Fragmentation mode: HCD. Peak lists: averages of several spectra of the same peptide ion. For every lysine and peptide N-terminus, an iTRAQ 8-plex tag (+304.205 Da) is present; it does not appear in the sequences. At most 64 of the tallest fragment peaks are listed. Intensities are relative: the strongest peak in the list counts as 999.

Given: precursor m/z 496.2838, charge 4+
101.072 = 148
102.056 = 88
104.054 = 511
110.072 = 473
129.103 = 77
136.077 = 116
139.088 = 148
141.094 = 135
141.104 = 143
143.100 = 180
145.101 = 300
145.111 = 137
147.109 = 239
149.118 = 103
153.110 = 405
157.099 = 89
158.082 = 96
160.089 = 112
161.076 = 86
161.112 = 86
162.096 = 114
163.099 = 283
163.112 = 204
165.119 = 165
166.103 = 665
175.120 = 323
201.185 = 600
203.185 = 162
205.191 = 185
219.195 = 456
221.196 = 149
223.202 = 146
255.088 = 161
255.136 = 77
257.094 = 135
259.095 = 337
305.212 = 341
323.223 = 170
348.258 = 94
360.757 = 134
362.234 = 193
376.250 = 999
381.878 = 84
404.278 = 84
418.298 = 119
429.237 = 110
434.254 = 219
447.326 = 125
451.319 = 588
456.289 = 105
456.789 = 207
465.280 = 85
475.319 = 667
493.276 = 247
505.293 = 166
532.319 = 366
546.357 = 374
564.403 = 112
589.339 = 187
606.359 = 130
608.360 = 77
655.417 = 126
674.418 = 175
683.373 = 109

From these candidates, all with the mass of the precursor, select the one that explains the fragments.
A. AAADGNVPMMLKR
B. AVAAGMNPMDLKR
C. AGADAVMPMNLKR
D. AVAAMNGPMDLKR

The answer is AVAAGMNPMDLKR, option B.

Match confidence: 99%
Annotation:
* 175.120 = y1
* 360.757 = y3 2+
* 532.319 = y6 2+
* 589.339 = y7 2+
* 683.373 = y9 2+
* 376.250 = b1
* 475.319 = b2
* 546.357 = b3
* 674.418 = b5
* 348.258 = a1
* 447.326 = a2
* 104.054 = imm. M
* 305.212 = whole tag